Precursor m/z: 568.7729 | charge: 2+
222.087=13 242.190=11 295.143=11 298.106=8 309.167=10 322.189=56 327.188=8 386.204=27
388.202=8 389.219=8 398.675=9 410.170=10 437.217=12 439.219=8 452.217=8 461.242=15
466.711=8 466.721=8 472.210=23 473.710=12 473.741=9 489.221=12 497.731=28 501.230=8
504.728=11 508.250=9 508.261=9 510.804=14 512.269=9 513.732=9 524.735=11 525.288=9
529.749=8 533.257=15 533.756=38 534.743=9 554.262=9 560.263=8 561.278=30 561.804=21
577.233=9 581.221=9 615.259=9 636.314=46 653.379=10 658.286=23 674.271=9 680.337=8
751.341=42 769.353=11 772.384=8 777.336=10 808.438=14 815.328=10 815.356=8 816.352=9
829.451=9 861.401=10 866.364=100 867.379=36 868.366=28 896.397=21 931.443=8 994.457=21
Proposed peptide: AAKDDQADFR 0.99
Share of listed intensity explained: 40%
Order not fixed by the main ion series: F9-R10
Fragment assignments: 322.189 y2; 386.204 b4; 437.217 y3; 489.221 y8-NH3^2+; 497.731 y8^2+; 501.230 b5; 508.250 y4; 524.735 y9-NH3^2+; 533.257 y9^2+; 560.263 prec-NH3^2+; 636.314 y5; 751.341 y6; 815.356 b8; 866.364 y7; 994.457 y8

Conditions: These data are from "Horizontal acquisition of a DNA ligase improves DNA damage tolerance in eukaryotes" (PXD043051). This sample is of Adineta vaga origin. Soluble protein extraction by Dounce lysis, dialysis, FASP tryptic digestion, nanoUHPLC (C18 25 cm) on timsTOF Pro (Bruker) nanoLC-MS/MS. Protein digestion was performed with trypsin. Data acquired on timsTOF Pro.